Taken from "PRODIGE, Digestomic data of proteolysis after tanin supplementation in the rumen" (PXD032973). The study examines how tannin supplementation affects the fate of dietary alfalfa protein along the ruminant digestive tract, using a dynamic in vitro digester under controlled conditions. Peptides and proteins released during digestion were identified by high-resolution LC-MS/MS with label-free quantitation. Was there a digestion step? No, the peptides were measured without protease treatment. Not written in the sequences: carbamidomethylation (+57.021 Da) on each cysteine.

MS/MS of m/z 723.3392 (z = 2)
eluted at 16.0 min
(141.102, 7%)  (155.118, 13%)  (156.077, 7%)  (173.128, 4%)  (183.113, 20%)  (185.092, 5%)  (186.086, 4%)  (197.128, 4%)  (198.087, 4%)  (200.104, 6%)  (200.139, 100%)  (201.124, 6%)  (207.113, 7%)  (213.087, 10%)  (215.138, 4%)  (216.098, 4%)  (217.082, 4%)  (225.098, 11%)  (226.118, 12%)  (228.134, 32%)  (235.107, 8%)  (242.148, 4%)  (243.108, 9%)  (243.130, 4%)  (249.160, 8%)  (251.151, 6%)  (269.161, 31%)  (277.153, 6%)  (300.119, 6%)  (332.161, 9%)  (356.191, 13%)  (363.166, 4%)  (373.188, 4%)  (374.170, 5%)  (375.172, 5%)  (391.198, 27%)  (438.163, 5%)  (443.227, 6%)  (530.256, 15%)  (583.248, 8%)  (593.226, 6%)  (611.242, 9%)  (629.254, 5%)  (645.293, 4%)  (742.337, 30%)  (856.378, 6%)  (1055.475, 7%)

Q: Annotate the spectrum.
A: y2 at 269.161, y3 at 356.191, y4 at 443.227, y5 at 530.256, y7 at 742.337, y8 at 856.378, y10 at 1055.475, b2 at 228.134, b3 at 391.198, y2-H2O at 251.151, b3-H2O at 373.188, b3-NH3 at 374.170, a2 at 200.139, internal-PD-CO at 185.092, internal-AQ at 200.104, internal-YA-CO at 207.113, internal-PD at 213.087, internal-SH at 225.098, internal-YA at 235.107, internal-QN at 243.108, internal-LY-CO at 249.160, internal-LY at 277.153, internal-PDS at 300.119, internal-YAQ at 363.166, internal-PDSSSH at 611.242

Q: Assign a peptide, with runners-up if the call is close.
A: NLYAQNPDSSSHL
Reliability: near certain
Also possible: -

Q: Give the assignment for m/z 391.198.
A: The identity of the m/z 391.198 peak is b3: the first 3 residues (NLY), charge 1+.